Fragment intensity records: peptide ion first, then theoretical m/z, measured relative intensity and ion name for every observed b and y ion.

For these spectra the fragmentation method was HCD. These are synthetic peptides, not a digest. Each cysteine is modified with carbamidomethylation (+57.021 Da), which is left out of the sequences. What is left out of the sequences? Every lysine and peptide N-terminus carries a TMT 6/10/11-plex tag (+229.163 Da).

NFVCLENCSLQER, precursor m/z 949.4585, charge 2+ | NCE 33
175.12 68 y1
304.16 13 y2
344.21 96 b1
432.22 16 y3
491.28 100 b2
545.30 10 y4
590.35 94 b3
632.34 16 y5
750.38 57 b4
792.37 15 y6
863.46 33 b5
906.41 49 y7
992.51 48 b6
1035.45 27 y8
1106.55 16 b7
1148.54 21 y9
1266.58 8 b8
1308.57 51 y10
1353.61 9 b9
1407.64 26 y11
1466.70 5 b10
1554.70 17 y12
1594.76 4 b11
1723.80 8 b12

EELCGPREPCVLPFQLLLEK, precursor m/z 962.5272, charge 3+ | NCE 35
359.21 13 b1
376.28 57 y1
486.82 1 y6++
488.26 16 b2
505.32 49 y2
536.28 12 b7++
600.80 13 b8++
601.34 11 b3
608.88 6 y8++
618.40 65 y3
649.32 2 b9++
665.42 2 y9++
729.34 29 b10++
731.49 53 y4
761.37 14 b4
778.87 50 b11++
818.39 12 b5
835.42 100 b12++
844.57 33 y5
883.94 12 b13++
957.48 28 b14++
972.63 15 y6
1021.51 75 b15++
1034.59 5 y15++
1063.11 8 y16++
1071.55 2 b7
1078.05 43 b16++
1119.70 12 y7
1134.59 28 b17++
1143.12 8 y17++
1191.13 9 b18++
1199.66 13 y18++
1200.59 6 b8
1216.75 61 y8
1255.65 11 b19++
1264.18 10 y19++
1329.83 9 y9
1428.90 2 y10
1556.74 6 b11
1669.82 18 b12
1685.99 4 y12
1913.95 1 b14

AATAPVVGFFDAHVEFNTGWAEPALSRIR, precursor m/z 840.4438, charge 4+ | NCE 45
175.12 25 y1
288.20 4 y2
301.21 15 b1
372.24 17 b2
406.76 13 y7++
444.30 3 y3
473.29 39 b3
531.34 2 y4
544.33 100 b4
641.38 11 b5
644.42 2 y5
678.87 2 y12++
715.46 2 y6
735.89 2 y13++
740.45 47 b6
806.94 2 b14++
809.43 6 y14++
812.51 19 y7
839.52 12 b7
871.46 2 b15++
873.95 4 y15++
896.54 17 b8
923.48 6 y16++
941.55 5 y8
992.01 3 y17++
1012.59 5 y9
1027.53 5 y18++
1043.61 5 b9
1255.69 3 y11
1305.70 6 b11
1376.74 4 b12